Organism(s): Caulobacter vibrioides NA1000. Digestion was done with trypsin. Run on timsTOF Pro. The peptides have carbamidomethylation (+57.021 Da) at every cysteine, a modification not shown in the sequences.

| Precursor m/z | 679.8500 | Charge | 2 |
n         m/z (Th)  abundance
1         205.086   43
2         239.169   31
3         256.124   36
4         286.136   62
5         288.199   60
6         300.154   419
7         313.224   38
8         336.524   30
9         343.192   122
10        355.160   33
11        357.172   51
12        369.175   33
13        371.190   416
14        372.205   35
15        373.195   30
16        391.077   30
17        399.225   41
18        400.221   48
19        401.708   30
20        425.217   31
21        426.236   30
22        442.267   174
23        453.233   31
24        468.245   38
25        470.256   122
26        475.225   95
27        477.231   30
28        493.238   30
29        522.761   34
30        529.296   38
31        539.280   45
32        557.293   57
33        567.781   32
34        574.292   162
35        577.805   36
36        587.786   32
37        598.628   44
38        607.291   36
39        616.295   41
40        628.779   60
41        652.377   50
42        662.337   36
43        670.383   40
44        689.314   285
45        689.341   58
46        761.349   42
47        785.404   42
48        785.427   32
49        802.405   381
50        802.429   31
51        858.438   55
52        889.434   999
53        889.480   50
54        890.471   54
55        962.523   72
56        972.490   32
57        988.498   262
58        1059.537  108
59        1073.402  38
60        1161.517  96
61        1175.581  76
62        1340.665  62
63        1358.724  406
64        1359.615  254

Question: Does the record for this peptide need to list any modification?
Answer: Modifications to report: none.

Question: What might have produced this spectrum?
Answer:
1) ALDAVSLDVNRGE 99%

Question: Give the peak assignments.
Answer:
y8	889.434
b3	300.154
b4	371.190
y7	802.405
y6	689.314
y9	988.498
a5	442.267
y5	574.292
b5	470.256
y10	1059.537
y4	475.225
int. DAV	286.136
b6	557.293
b7-H2O	652.377
b6-H2O	539.280
b8	785.404
int. LDAV	399.225
b7	670.383
a6	529.296
b11(2+)	577.805
y11(2+)	587.786
y7(2+)	401.708